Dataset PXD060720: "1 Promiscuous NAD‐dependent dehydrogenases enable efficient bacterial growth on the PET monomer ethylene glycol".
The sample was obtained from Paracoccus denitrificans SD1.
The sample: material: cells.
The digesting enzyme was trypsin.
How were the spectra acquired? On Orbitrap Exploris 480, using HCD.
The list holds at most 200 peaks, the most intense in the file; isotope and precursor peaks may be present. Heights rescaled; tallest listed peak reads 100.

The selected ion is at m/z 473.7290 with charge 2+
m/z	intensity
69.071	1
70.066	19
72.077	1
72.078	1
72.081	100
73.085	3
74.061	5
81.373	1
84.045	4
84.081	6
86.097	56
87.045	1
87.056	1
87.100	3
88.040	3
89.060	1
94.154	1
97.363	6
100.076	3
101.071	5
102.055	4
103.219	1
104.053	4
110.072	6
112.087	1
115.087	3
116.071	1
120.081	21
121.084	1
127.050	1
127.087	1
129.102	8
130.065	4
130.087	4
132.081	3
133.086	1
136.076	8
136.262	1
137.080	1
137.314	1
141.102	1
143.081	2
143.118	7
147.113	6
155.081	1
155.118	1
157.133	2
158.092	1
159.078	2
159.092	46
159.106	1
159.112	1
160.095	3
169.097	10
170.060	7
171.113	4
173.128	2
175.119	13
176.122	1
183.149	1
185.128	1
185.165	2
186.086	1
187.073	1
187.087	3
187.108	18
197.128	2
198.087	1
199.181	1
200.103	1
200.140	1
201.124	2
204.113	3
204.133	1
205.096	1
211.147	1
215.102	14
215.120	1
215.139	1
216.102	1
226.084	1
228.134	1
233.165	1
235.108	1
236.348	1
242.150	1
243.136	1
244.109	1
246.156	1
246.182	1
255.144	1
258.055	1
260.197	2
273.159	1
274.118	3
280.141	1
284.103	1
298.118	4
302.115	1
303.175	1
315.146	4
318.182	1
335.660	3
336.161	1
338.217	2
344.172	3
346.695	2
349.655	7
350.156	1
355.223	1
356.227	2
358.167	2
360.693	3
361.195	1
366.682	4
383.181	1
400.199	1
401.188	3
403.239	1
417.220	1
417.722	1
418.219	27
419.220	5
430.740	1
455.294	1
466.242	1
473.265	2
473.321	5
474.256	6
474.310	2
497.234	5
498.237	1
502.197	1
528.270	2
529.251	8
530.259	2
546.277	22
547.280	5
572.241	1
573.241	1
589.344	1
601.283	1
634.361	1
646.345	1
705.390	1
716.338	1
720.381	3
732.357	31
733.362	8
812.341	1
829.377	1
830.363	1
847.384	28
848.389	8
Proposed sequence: VDWQGWR, probability 99%
Modifications: none
Molecular formula: C44H59N13O11
Calculated mass: 945.4457 Da
Bonds covered: 5 of 6
Source protein: HlyC/CorC family transporter (Pden_0723, A1AZZ1)
Taxon: Paracoccus denitrificans
Stretches of unproven order: G5-W6
Fragment assignments:
72.081: immonium V
73.085: immonium V M+1
84.045: immonium Q-NH3
88.040: immonium D
101.071: immonium Q
112.087: immonium R-NH3
158.092: y1-NH3
159.092: immonium W
160.095: immonium W M+1
175.119: y1
176.122: y1 M+1
186.086: int QG
187.108: a2
215.102: b2
244.109: int GW
274.118: int DW-CO
302.115: int DW
315.146: int WQ
344.172: y2-NH3
358.167: y5-NH3^2
366.682: y5^2
418.219: y3
419.220: y3 M+1
528.270: y4-H2O
529.251: y4-NH3
530.259: y4-NH3 M+1
546.277: y4
547.280: y4 M+1
732.357: y5
733.362: y5 M+1
829.377: y6-H2O
830.363: y6-NH3
847.384: y6
848.389: y6 M+1